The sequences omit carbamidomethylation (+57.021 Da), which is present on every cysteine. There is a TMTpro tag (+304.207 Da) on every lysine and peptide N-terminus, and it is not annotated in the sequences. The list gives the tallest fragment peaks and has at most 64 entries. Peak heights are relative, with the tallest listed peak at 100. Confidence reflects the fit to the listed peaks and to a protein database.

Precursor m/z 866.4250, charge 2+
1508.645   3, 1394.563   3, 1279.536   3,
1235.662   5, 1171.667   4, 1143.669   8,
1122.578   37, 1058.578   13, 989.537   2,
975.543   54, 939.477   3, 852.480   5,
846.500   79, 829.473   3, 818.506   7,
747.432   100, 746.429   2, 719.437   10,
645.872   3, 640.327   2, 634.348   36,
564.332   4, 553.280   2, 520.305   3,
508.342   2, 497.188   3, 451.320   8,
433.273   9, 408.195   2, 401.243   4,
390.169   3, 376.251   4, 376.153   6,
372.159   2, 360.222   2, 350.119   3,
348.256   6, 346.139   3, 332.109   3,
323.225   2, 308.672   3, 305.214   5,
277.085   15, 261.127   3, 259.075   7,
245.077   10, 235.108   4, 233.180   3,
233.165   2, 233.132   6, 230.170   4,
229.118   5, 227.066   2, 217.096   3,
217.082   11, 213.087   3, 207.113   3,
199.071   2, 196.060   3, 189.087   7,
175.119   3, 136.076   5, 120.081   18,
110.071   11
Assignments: 350.119 is y3; 497.188 is y4; 433.273 is b1; 520.305 is b2; 634.348 is b3; 747.432 is b4; 846.500 is b5; 975.543 is b6; 1122.578 is b7; 1235.662 is b8; 245.077 is y2-H2O; 332.109 is y3-H2O; 829.473 is b5-NH3; 1058.578 is b7-CH4SO; 1171.667 is b8-CH4SO; 719.437 is a4; 818.506 is a5; 189.087 is int. SE-CO; 199.071 is int. SE-H2O; 207.113 is int. FS-CO; 217.082 is int. SE; 217.096 is int. FS-H2O; 229.118 is int. VE; 233.132 is int. M(+15.99)I-CO; 235.108 is int. FS; 259.075 is int. EM(+15.99)-H2O; 261.127 is int. M(+15.99)I; 277.085 is int. EM(+15.99); 372.159 is int. EM(+15.99)I-H2O; 376.153 is int. VEM(+15.99); 390.169 is int. EM(+15.99)I; 408.195 is int. M(+15.99)IF; 120.081 is F immonium; 305.214 is cleaved tag
Proposed peptide: QSNLVEM(+15.99)IFSED
Posterior probability: 0.99
Modifications: oxidation on M7; Monoisotopic mass: 1730.8358 Da; Precursor mass error: -0.2 ppm; Explained intensity: 81%; Backbone bonds with an ion: 9 of 11; Order not shown by the fragments: S10-D12

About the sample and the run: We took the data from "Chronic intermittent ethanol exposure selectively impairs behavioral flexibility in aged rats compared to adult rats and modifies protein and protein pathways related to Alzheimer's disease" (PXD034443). Sample species: Rattus norvegicus. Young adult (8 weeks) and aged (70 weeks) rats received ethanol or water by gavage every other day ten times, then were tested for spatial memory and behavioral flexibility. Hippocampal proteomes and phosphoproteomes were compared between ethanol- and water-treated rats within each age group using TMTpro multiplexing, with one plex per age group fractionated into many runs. Sample details: material: hippocampus; time: aged (70 weeks old at start); tmt mix: ethanol gavage and water gavage rats; fraction: 23. The proteins had been digested by trypsin. Instrument used: Q Exactive HF.